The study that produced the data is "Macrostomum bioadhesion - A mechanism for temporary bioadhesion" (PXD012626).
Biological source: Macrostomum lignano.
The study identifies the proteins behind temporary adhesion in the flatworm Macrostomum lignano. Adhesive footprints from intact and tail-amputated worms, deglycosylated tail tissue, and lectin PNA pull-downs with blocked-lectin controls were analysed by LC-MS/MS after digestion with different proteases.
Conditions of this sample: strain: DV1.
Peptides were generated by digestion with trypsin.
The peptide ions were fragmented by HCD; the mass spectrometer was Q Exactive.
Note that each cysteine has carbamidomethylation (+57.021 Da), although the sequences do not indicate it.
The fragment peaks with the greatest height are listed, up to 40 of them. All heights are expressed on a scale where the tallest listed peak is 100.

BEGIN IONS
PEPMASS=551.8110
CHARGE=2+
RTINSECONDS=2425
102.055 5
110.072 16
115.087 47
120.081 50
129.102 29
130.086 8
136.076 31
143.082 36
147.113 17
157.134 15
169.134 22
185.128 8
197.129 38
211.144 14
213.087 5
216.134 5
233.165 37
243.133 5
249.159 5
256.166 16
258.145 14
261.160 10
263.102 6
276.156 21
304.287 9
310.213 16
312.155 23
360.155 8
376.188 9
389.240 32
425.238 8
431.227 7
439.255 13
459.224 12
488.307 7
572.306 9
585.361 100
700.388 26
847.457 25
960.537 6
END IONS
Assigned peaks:
147.11 → y1
276.16 → y2
389.24 → y3
488.31 → y4
585.36 → y5
700.39 → y6
847.46 → y7
960.54 → y8
143.08 → b2
256.17 → b3
129.10 → y1-H2O
130.09 → y1-NH3
258.15 → y2-H2O
115.09 → a2
157.13 → int AL-CO
169.13 → int PV-CO
185.13 → int AL
197.13 → int PV
213.09 → int DP
233.17 → int LF-CO
243.13 → int IE
261.16 → int LF
263.10 → int FD
310.21 → int PVI
312.16 → int DPV
360.16 → int FDP
376.19 → int LFD
425.24 → int DPVI
439.26 → int PVIE
459.22 → int FDPV
102.06 → E immonium
120.08 → F immonium
Best candidate: AALFDPVIEK (confidence 99%)
Modified residues: none
Theoretical neutral mass: 1101.6070 Da
Mass error: +0.4 ppm
Bonds covered: 8 of 9
Neutral mass: 1101.607 Da
Peptide ends: one end was not made by the enzyme